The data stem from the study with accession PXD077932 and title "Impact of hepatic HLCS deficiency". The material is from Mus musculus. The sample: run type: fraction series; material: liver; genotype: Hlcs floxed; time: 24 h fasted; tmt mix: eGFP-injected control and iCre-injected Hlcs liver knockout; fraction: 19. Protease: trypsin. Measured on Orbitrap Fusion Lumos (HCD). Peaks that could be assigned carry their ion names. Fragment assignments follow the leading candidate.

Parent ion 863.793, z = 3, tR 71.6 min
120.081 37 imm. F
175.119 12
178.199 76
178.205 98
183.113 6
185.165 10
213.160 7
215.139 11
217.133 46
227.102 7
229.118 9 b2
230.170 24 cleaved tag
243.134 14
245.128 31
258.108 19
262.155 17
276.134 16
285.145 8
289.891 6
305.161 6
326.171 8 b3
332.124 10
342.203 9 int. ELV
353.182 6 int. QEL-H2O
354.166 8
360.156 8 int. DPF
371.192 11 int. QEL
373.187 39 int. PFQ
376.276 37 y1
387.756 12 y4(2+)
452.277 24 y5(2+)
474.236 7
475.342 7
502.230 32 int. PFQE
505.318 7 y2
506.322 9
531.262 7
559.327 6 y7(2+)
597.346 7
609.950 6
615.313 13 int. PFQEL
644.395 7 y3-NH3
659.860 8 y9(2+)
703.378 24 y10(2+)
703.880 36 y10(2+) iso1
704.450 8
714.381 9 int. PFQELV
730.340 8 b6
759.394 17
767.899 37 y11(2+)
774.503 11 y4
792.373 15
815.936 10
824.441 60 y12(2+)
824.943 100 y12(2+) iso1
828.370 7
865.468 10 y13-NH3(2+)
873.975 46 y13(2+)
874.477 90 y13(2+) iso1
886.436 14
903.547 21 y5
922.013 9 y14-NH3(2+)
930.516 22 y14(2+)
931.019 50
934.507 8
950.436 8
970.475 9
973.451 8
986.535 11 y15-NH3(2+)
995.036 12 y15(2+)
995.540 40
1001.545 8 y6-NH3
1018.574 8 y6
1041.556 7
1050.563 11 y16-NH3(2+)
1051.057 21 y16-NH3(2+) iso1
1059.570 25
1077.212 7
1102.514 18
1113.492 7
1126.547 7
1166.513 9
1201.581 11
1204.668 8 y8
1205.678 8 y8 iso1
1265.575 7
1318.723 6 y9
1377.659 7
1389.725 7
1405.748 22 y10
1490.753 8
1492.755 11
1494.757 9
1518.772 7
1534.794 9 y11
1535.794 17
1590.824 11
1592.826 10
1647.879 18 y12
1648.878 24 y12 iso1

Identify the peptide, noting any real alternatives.
* LDPFQELVLESNSVDELREK[+229.1629] 0.99

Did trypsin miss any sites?
No cut occurred after R18, so the count is 1.

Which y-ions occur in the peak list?
y1, y2, y4, y5, y6, y7, y8, y9, y10, y11, y12, y13, y14 and y15.